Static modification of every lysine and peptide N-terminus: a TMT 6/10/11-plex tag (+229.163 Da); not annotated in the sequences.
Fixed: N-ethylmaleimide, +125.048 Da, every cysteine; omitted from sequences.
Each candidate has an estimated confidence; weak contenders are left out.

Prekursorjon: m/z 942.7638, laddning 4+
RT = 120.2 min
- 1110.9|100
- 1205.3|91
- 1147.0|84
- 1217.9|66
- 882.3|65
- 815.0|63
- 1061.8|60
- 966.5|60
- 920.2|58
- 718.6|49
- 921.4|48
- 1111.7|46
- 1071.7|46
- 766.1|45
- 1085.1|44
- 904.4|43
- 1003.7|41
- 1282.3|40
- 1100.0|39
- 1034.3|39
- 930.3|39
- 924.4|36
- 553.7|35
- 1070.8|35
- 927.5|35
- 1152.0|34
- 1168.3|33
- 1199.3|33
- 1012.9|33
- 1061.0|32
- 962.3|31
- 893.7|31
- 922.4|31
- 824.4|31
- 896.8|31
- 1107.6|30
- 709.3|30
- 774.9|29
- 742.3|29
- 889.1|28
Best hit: VKEYQVETIVDTLCTNMLSDKEQLR
Conf.: 90%
Alternative assignments: n/a
Calculated mass: 3767.0094 Da | Precursor error: +4.4 ppm | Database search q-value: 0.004 | Protein: Cullin-associated NEDD8-dissociated protein 1 (Cand1, Q6ZQ38) | Residues whose order the peaks leave open: V1-V6, E7-T8, T12-L13, C14-R25
Fragment ions:
- 1110.9|100 y16^2+
- 1205.3|91 unassigned
- 1147.0|84 unassigned
- 1217.9|66 y8 or y18^2+
- 882.3|65 unassigned
- 815.0|63 unassigned
- 1061.8|60 unassigned
- 966.5|60 unassigned
- 920.2|58 unassigned
- 718.6|49 b8^2+
- 921.4|48 unassigned
- 1111.7|46 unassigned
- 1071.7|46 unassigned
- 766.1|45 unassigned
- 1085.1|44 unassigned
- 904.4|43 unassigned
- 1003.7|41 y14^2+
- 1282.3|40 y19^2+
- 1100.0|39 unassigned
- 1034.3|39 unassigned
- 930.3|39 unassigned
- 924.4|36 unassigned
- 553.7|35 unassigned
- 1070.8|35 unassigned
- 927.5|35 unassigned
- 1152.0|34 unassigned
- 1168.3|33 unassigned
- 1199.3|33 unassigned
- 1012.9|33 unassigned
- 1061.0|32 y15^2+
- 962.3|31 unassigned
- 893.7|31 unassigned
- 922.4|31 unassigned
- 824.4|31 unassigned
- 896.8|31 y12^2+
- 1107.6|30 unassigned
- 709.3|30 b8-H2O^2+
- 774.9|29 b9^2+
- 742.3|29 unassigned
- 889.1|28 unassigned

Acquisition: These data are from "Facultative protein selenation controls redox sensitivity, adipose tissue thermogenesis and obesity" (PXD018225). The sample under study is from Mus musculus. The peptides result from digestion with trypsin. Run on LTQ Orbitrap Velos, fragmented with CID. Low-resolution MS/MS; allow 0.5 m/z on fragment masses.